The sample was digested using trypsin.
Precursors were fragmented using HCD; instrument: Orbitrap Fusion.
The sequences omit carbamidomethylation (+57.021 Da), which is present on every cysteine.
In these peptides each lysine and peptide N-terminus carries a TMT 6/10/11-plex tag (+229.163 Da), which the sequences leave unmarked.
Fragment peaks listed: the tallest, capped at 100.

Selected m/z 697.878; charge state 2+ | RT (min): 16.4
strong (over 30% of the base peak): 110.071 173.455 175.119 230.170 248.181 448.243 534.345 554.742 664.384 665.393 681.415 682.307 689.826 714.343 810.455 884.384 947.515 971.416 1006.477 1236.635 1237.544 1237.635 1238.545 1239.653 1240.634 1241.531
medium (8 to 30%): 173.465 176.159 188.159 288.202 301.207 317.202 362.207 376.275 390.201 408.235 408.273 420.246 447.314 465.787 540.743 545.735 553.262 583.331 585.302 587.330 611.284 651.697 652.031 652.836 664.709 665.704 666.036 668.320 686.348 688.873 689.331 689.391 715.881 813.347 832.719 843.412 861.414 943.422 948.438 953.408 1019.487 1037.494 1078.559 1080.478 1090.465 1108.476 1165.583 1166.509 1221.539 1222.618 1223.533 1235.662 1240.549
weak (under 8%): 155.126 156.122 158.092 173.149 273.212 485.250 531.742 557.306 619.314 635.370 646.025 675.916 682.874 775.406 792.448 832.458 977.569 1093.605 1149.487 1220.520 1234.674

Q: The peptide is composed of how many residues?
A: Residues: 8.

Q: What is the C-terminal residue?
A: Lysine, i.e. K.

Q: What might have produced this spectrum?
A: SMHEFSAK - 99%

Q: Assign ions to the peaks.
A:
- imm. H, 110.071
- tag ion, 230.170
- b1+, 317.202
- y1+, 376.275
- a2+, 420.246
- y2+, 447.314
- b2+, 448.243
- y3+, 534.345
- a3+, 557.306
- b3+, 585.302
- y4-NH3+, 664.384
- y4+, 681.415
- a4+, 686.348
- precursor-H2O++, 688.873
- b4+, 714.343
- y5-H2O+, 792.448
- y5+, 810.455
- b5-H2O+, 843.412
- b5+, 861.414
- y6+, 947.515
- b6+, 948.438
- b7+, 1019.487
- y7+, 1078.559
Probable co-eluting peptide: CYEMASHLR (2+, m/z 698.34): y1+ 175.119, y2+ 288.202, b2+ 553.262, y5+ 583.331, b3+ 682.307, b4+ 813.347, b5+ 884.384, b6+ 971.416, y8+ 1006.477, b7+ 1108.476